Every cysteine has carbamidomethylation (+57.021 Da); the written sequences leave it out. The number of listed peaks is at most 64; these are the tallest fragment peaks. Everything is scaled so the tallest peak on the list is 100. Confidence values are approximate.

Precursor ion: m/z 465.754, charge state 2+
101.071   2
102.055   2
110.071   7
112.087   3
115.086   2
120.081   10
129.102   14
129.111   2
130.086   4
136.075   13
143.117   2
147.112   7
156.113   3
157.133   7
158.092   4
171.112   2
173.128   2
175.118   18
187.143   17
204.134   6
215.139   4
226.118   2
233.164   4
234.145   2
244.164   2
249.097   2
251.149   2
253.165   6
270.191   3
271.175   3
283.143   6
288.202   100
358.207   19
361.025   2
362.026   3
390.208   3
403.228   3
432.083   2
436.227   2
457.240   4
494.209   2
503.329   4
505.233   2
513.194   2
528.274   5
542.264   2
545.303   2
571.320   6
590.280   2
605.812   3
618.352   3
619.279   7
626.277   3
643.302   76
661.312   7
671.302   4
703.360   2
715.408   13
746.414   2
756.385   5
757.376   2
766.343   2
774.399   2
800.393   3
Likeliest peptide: IREEDLR 60%
Fragment matches: 288.20 y2+, 643.30 b5+, 175.12 y1+, 661.31 y5+, 253.17 b2-NH3+, 528.27 b4+, 756.39 b6+, 158.09 y1-NH3+, 457.24 precursor-NH3++, 800.39 y6-NH3+, 270.19 b2+, 112.09 imm. R-NH3, 271.18 y2-NH3+, 626.28 b5-NH3+, 403.23 y3+, 102.06 imm. E, 129.11 imm. R

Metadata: The sample was prepared from Marchantia polymorpha. Experimental condition: run type: fraction series; material: thallus with rhizoids; pooled conditions: Tak-1, Tak-2, Mpfer-1, Mpmri-1; extract: strong cation exchange fractionation; fraction: SCX fraction 8. Proteolysis: trypsin. Spectra were acquired by HCD fragmentation; the instrument was Q Exactive Plus.